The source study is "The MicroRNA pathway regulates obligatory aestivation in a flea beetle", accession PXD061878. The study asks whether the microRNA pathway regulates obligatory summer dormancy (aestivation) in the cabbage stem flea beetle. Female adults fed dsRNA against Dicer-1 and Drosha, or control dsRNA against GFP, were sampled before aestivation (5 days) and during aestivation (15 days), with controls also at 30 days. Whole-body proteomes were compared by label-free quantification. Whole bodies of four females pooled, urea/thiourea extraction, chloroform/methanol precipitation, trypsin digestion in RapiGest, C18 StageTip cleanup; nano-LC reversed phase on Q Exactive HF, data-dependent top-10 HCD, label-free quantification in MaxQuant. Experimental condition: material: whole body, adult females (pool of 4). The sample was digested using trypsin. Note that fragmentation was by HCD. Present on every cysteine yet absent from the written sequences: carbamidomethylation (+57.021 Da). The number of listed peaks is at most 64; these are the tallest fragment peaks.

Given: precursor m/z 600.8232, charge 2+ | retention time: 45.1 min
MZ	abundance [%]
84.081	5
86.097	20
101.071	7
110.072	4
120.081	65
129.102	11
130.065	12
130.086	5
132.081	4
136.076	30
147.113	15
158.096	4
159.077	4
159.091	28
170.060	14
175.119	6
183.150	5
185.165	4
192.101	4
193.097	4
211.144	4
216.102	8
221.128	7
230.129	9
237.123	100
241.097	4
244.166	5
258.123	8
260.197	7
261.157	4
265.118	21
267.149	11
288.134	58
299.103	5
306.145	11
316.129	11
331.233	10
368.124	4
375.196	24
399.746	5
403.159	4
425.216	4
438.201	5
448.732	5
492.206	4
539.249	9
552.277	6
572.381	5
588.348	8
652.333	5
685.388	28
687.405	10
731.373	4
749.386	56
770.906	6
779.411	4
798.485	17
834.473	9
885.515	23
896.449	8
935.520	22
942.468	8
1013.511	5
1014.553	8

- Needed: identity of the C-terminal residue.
  Arginine, symbol R.

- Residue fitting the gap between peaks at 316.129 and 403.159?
  Taking the difference yields 87.030, in agreement with serine (S), residue mass 87.032.

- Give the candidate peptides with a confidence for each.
  WESPLTQAIR, probability 99%

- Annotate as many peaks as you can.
  86.10: Imm-L/I
101.07: Imm-Q
159.09: Imm-W
175.12: y1
288.13: a2
316.13: b2
399.75: y7++
403.16: b3
588.35: y5
798.49: y7
885.52: y8
1014.55: y9
Another precursor seems to contribute: GTFFPLTGM(ox)SK, 2+, precursor 601.30. Ions: y1 147.11, b2 159.08, b3 306.15, y4 438.20, y5 539.25, y6 652.33, y7 749.39, y8 896.45